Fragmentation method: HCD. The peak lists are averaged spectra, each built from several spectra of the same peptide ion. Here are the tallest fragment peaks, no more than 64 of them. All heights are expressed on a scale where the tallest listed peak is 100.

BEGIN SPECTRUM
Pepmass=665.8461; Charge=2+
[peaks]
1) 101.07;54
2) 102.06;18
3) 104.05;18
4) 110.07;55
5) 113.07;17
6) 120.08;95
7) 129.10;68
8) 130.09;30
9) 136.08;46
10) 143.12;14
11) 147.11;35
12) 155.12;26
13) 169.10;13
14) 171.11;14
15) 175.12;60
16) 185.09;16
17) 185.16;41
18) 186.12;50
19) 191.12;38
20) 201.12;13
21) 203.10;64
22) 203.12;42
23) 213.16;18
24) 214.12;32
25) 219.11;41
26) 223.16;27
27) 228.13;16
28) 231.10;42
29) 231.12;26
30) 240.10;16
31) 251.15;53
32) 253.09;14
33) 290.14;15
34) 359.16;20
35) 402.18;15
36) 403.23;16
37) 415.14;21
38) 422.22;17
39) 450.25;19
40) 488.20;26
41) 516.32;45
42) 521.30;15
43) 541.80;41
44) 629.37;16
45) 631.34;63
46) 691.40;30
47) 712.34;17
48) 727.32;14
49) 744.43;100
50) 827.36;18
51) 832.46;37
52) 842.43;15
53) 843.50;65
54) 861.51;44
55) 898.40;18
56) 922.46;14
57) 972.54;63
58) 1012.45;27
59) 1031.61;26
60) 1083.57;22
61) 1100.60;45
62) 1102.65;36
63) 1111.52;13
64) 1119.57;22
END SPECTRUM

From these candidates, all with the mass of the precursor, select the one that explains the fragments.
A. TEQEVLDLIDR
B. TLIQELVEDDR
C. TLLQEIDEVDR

A.

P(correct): 99%
Fragment matches: 744.43 is y6+, 843.50 is y7+, 203.10 is a2+, 631.34 is y5+, 972.54 is y8+, 175.12 is y1+, 101.07 is immonium Q, 1100.60 is y9+, 516.32 is y4+, 231.10 is b2+, 541.80 is y9-H2O++, 488.20 is b4+, 1083.57 is y9-NH3+, 359.16 is b3+, 102.06 is immonium E, 403.23 is y3+, 290.14 is y2+